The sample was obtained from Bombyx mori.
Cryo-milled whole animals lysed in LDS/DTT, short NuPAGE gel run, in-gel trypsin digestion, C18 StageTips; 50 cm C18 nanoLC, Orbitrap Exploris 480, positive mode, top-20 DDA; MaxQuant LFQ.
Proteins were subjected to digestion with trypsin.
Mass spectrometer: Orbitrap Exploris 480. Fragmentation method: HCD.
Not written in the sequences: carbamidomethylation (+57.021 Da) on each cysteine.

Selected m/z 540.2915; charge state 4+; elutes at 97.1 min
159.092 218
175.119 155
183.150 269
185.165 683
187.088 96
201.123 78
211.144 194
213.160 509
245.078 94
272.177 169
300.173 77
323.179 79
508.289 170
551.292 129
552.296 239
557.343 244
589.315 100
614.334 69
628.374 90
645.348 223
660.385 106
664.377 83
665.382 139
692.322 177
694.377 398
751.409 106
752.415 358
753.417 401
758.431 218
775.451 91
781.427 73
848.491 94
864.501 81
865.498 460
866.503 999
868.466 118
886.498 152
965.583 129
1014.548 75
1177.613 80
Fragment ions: 159.092: imm. W, 175.119: y1, 272.177: a2, 300.173: b2, 323.179: y5²⁺, 508.289: y4, 589.315: y9²⁺, 645.348: y5, 694.377: y11²⁺, 758.431: y6, 868.466: b7, 886.498: y7, 1014.548: y8, 1177.613: y9
Proposed peptide: LWEDVKPLYQQLHAYVR, 0.99
Molecular formula: C102H152N26O26; Theoretical neutral mass: 2157.1371 Da; Error: -0.1 ppm; Explained intensity: 27%; Cleavages seen: 10 of 16; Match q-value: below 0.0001; Protein match: Angiotensin-converting enzyme (BmAcer, Q9NDS8); Location: 231-247; Taxon: Bombyx mori; Observed mass: 2157.137 Da; Order not fixed by the main ion series: L1-W2, E3-K6, A14-V16
Likely co-fragmented peptide: IVLSIATFGR [z=2] - 213.160: b2, 551.292: y5, 664.377: y6, 751.409: y7, 864.501: y8